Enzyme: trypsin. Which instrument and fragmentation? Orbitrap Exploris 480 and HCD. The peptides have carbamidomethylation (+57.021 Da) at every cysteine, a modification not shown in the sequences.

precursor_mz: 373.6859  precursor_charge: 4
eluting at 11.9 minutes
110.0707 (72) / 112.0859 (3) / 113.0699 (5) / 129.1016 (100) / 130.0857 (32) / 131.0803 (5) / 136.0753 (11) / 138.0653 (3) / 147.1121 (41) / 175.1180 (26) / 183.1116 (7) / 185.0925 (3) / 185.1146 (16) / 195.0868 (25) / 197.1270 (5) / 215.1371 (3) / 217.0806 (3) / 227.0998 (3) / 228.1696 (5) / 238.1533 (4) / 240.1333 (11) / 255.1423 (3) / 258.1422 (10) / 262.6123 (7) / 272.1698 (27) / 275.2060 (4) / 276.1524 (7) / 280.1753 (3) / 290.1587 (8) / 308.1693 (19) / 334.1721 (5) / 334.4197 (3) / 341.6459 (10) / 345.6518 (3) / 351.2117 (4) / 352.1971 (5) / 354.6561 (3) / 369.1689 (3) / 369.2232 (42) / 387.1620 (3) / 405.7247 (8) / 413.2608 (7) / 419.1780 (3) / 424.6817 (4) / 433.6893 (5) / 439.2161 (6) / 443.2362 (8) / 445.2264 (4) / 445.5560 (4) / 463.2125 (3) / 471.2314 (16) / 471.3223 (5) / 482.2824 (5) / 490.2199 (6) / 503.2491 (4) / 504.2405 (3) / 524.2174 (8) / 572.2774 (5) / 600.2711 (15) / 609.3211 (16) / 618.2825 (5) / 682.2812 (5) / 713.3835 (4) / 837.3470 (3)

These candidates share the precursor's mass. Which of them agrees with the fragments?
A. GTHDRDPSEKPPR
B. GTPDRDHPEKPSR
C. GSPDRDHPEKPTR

A, that is, GTHDRDPSEKPPR.

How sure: confident
Fragment matches: 175.1180 = y1 | 272.1698 = y2 | 369.2232 = y3 | 185.1146 = y3^2+ | 713.3835 = y6 | 405.7247 = y7^2+ | 445.2264 = y11^3+ | 682.2812 = b6 | 341.6459 = b6^2+ | 433.6893 = b8^2+ | 255.1423 = y2-NH3 | 351.2117 = y3-H2O | 352.1971 = y3-NH3 | 424.6817 = b8-H2O^2+ | 131.0803 = a2 | 387.1620 = internal DRD | 524.2174 = internal HDRD | 110.0707 = H immonium | 112.0859 = R-NH3 immonium